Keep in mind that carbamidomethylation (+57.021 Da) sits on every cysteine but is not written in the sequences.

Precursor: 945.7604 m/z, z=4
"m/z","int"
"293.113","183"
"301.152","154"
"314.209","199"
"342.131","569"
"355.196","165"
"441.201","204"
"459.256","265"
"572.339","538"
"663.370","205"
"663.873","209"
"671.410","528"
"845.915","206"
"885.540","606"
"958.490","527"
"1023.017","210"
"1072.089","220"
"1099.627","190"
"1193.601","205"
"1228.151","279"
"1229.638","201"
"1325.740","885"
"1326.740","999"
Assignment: LISVNSVSLEGVSHHAAVDILQNAPEDVTLVISQPK
P(correct): 60%
Explained peaks: 301.152 = SVN internal, 314.209 = b3, 342.131 = PED internal, 355.196 = y3-NH3, 441.201 = PEDV internal, 459.256 = y4, 572.339 = y5, 663.370 = y12^2, 663.873 = y12^2 iso1, 671.410 = y6, 885.540 = y8, 958.490 = b19^2, 1099.627 = y10, 1228.151 = b24^2, 1325.740 = y12, 1326.740 = y12 iso1

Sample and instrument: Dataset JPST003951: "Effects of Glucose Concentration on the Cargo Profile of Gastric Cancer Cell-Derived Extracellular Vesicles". Organism(s): Mus musculus. Recorded for this sample: strain: GAN-KP gastric cancer cells; material: extracellular vesicles from conditioned medium. Digest: trypsin. Data were collected on Q Exactive.